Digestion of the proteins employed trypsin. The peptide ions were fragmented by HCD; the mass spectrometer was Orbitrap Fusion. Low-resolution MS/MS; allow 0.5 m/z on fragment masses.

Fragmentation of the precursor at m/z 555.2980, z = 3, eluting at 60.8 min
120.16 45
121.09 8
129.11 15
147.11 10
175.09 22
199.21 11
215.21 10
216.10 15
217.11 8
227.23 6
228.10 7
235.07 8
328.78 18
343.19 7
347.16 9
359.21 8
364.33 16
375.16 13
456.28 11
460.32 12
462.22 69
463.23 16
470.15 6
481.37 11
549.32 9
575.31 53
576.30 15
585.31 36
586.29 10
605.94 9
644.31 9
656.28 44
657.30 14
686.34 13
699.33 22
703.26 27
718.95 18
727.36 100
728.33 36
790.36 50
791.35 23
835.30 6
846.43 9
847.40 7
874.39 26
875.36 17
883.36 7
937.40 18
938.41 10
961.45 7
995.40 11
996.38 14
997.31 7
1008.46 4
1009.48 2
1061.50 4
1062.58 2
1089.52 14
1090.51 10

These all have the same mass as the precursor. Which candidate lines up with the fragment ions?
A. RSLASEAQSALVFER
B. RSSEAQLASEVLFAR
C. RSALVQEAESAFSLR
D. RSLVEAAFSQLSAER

Option D.

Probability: 0.99
Assignments:
immonium F: 120.16
a(1): 129.11
y(1): 175.09
a(2): 216.10
b(6)++: 328.78
b(7)++: 364.33
y(3): 375.16
b(4): 456.28
y(8)-H2O++: 460.32
y(4): 462.22
y(4) isotope: 463.23
b(9)++: 481.37
parent-H2O+++: 549.32
y(5): 575.31
y(5) isotope: 576.30
b(5): 585.31
b(5) isotope: 586.29
b(6): 656.28
b(6) isotope: 657.30
y(6)-NH3: 686.34
y(6): 703.26
b(7): 727.36
b(7) isotope: 728.33
y(7): 790.36
y(7) isotope: 791.35
b(8): 874.39
b(8) isotope: 875.36
y(8): 937.40
y(8) isotope: 938.41
b(9): 961.45
y(9): 1008.46
y(9) isotope: 1009.48
b(10): 1089.52
b(10) isotope: 1090.51